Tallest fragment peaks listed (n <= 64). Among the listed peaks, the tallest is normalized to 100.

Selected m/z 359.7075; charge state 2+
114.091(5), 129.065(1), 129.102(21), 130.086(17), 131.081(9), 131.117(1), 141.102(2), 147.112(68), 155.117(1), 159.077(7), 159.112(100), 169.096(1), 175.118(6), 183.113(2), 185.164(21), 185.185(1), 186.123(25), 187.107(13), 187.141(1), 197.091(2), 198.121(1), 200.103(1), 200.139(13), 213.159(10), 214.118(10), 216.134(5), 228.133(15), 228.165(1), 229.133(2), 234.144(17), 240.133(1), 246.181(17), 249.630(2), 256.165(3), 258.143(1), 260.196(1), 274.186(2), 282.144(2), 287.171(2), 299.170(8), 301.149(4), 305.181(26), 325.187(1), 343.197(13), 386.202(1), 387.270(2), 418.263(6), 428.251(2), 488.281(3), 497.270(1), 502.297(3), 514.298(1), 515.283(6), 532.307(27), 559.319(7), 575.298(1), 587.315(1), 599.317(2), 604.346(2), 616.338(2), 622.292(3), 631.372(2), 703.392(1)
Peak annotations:
a2+	159.112
y1+	147.112
y5+	532.307
y3+	305.181
int VN-CO	186.123
y1-H2O+	129.102
y1-NH3+	130.086
y2+	234.144
int NI	228.133
b2+	187.107
int NI-CO	200.139
int VN	214.118
int AS-CO	131.081
int NIA	299.170
int AS	159.077
y5-NH3+	515.283
y4+	418.263
y2-H2O+	216.134
b3+	301.149
y3-H2O+	287.171
y6+	631.372
y5-H2O+	514.298
b2-H2O+	169.096
y5-NH3++	258.143
int NIAS	386.202
Proposed peptide: SVNIASK
ID confidence: 0.99
Modified residues: none; Mass error: -2.3 ppm; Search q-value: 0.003; From protein: Bromodomain adjacent to zinc finger domain protein 1A (BAZ1A, Q9NRL2); Order taken from the database: none

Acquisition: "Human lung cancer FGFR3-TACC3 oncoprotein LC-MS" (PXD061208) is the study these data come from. Species of origin: Homo sapiens. Experimental condition: strain: A549; material: cell lysate immunoprecipitate; genotype: FGFR3 overexpression; extract: anti-FLAG immunoprecipitation. Digestion of the proteins employed trypsin. Spectra were acquired by HCD fragmentation; the instrument was Orbitrap Exploris 480.